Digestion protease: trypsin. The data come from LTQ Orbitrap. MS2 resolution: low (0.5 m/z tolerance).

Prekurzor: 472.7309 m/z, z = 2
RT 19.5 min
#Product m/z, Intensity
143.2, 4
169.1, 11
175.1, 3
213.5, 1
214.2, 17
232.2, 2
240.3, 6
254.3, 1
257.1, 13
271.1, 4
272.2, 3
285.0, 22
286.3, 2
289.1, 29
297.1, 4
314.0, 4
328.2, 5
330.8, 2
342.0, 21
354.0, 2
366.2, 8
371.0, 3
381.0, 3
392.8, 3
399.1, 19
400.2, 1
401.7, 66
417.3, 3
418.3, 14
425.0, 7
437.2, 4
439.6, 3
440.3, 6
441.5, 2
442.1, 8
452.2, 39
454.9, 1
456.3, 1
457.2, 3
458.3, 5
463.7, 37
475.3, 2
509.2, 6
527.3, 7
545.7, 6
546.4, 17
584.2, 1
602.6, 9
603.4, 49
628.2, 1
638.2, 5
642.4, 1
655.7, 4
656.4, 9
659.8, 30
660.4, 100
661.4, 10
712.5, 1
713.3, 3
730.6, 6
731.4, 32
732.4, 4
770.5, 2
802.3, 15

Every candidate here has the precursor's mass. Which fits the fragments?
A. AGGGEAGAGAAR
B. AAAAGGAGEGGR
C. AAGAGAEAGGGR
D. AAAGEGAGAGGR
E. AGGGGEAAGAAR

Final answer: B, AAAAGGAGEGGR. b and y ions matched to peaks: 4 for A, 23 for B, 15 for C, 18 for D and 4 for E.

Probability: 99%
Fragment assignments:
m/z 143.2: b2
m/z 175.1: y1
m/z 214.2: b3
m/z 232.2: y2
m/z 257.1: a4
m/z 271.1: y3-H2O
m/z 285.0: b4
m/z 289.1: y3
m/z 330.8: y8^2
m/z 342.0: b5
m/z 366.2: y9^2
m/z 399.1: b6
m/z 401.7: y10^2
m/z 418.3: y4
m/z 452.2: b7-H2O
m/z 457.2: y5-H2O
m/z 458.3: y5-NH3
m/z 463.7: precursor-H2O^2
m/z 475.3: y5
m/z 509.2: b8-H2O
m/z 527.3: b8
m/z 546.4: y6
m/z 603.4: y7
m/z 638.2: b9-H2O
m/z 656.4: b9
m/z 660.4: y8
m/z 661.4: y8 M+1
m/z 731.4: y9
m/z 732.4: y9 M+1
m/z 802.3: y10